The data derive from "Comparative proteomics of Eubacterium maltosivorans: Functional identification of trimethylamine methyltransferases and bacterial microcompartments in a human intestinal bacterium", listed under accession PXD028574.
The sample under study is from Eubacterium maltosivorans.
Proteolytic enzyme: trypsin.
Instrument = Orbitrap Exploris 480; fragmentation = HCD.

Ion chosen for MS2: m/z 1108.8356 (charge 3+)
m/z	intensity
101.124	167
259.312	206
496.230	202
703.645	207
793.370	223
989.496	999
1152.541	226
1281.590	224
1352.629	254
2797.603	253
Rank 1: YIVENEGLDGEAMM[Oxidation]VGFTAEYPVSLSDDTR
Match confidence: very weak, 30%
Alternative assignments: YIVENEGLDGEAM[Oxidation]MVGFTAEYPVSLSDDTR (very weak, 30%)
Assignments, taking the likeliest candidate: y9 989.496 | y12 1352.629 | y10 1152.541 | y11 1281.590 | y7 793.370